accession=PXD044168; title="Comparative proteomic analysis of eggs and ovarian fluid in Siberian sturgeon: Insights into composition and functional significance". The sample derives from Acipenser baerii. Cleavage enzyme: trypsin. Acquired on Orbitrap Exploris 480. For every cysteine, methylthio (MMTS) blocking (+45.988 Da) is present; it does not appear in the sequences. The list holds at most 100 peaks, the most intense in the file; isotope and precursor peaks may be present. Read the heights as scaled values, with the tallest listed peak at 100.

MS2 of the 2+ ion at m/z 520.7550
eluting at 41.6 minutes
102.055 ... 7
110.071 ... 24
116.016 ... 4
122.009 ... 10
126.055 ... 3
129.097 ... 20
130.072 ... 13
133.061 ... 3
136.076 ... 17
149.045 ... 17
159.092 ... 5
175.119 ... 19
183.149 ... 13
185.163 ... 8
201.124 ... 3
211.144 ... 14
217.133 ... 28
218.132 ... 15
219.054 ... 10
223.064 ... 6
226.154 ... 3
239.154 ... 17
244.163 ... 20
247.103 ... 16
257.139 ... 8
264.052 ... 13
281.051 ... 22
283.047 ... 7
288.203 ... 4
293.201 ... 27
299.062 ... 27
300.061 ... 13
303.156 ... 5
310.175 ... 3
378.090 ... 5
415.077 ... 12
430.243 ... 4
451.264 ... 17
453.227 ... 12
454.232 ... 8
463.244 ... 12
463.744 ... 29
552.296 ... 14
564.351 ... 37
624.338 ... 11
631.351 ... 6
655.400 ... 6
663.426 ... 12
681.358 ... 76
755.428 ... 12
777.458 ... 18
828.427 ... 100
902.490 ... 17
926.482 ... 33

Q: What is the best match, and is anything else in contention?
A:
#1 CNNVLYIR [almost certain]

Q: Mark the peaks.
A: 564.351 (y_4); 175.119 (y_1); 777.458 (y_6); 136.076 (immonium Y); 451.264 (y_3); 264.052 (b_2); 663.426 (y_5); 122.009 (a_1); 378.090 (b_3); 288.203 (y_2)